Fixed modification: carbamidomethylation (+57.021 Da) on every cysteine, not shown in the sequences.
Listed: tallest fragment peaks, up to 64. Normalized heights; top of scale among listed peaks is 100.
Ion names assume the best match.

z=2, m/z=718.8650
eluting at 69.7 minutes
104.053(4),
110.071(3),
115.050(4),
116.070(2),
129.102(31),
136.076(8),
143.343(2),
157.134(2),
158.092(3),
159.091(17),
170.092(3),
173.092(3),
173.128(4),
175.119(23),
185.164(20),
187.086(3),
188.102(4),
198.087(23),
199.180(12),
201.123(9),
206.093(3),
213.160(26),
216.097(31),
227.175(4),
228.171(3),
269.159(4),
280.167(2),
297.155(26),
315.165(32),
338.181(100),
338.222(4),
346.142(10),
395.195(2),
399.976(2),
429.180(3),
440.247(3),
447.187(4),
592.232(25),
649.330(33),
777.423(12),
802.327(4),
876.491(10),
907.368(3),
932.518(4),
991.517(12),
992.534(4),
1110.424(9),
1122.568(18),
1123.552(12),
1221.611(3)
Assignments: y1 (175.119), y2 (338.181), y5 (649.330), y6 (777.423), y7 (876.491), y8 (991.517), y9 (1122.568), b1 (115.050), b2 (216.097), b3 (315.165), y1-NH3 (158.092), b2-H2O (198.087), b3-H2O (297.155), a2 (188.102), int(TV-CO) (173.128), int(TV) (201.123), int(VK) (228.171), int(VMD) (346.142), int(DVKP) (440.247), int(TVMD) (447.187), imm M (104.053), imm Y (136.076)
Putative peptide: (+43.01)-ATVMDVKPVDYR - 99%
Modified residues: carbamylation on the N-terminus | Elemental formula: C62H101N17O20S | Theoretical neutral mass: 1435.7130 Da | Mass error: +1.7 ppm | Explained intensity: 64% | Bonds covered: 9 of 11 | Measured neutral mass: 1435.715 Da

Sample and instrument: Sample from Homo sapiens. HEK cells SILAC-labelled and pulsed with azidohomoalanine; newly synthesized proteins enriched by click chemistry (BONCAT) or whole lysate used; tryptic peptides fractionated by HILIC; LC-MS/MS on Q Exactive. Recorded for this sample: material: cultured cells; fraction: HILIC fraction 12. The protease used was trypsin. The fragmentation method was HCD.